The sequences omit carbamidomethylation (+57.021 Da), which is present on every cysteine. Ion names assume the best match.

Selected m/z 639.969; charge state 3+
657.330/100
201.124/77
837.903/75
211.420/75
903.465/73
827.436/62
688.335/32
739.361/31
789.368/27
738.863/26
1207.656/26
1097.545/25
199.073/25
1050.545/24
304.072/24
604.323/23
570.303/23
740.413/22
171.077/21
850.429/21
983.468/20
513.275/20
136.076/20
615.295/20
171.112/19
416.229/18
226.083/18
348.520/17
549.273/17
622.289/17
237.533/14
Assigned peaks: 837.903 y14(2+); 903.465 y7; 688.335 y11(2+); 739.361 y12(2+) iso1; 789.368 y13(2+); 738.863 y12(2+); 1097.545 y9; 740.413 y6; 136.076 imm. Y; 226.083 b2-H2O; 549.273 y9(2+)
Candidates, best first:
- ENPTTFMGHYLH[+15.9949]EVAR (0.35)

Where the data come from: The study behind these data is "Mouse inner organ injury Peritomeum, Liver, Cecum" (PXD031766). Sampled organism(s): Mus musculus. The study asks how internal organs heal injuries, tracing preexisting extracellular matrix labeled with NHS-biotin (EZ-LINK) on the mesothelial surface of peritoneum, liver and cecum. Twenty-four hours after injury at a site distant from the label, labeled matrix from the original patch and from the wound was pulled down and analysed by proteomics to compare organ-specific matrix composition. Recorded for this sample: strain: C57BL/6J; genotype: wild type; material: peritoneum; site: original labeled patch; treatment: surface matrix labeling with NHS-biotin and distant injury; time: 24 hours post injury; extract: streptavidin pulldown of biotin-labeled matrix. Proteins were digested with trypsin. Recorded with HCD fragmentation (instrument: Q Exactive HF).